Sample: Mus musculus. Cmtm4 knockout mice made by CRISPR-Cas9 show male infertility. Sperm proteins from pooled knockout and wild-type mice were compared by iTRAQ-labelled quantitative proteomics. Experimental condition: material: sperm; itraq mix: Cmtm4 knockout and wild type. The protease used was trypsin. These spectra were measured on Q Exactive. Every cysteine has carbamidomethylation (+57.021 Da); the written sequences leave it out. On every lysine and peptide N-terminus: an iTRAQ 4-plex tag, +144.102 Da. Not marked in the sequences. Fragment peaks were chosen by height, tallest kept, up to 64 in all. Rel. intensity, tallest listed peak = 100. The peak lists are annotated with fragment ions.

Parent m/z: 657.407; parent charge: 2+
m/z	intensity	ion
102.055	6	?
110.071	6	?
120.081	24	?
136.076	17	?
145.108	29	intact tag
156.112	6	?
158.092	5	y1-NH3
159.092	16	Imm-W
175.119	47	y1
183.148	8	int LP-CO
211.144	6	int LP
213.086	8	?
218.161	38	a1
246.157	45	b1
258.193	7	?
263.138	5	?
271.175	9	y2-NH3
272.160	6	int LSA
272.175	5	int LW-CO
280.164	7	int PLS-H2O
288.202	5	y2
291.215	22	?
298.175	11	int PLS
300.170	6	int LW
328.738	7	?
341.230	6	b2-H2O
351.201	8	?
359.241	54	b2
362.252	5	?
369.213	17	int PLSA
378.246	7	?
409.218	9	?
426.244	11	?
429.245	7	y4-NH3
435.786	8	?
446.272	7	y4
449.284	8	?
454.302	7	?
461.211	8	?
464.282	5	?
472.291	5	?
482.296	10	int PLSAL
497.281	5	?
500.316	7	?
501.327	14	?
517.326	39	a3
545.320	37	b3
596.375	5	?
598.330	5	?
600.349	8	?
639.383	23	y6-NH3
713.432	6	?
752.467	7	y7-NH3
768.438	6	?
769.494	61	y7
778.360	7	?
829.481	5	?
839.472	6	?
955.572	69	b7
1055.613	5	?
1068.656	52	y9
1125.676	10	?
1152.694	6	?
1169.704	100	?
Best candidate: TLWLPLSALR
Assignment confidence: confident, 99%
Close rivals: n/a
Theoretical neutral mass: 1312.7989 Da
Share of listed intensity explained: 62%
Source protein: E3 ubiquitin-protein ligase MARCHF11 (Marchf11, Q8CBH7)
Residues: 341-350
Neutral mass: 1312.799 Da
Residues the ladder does not order: L4-L6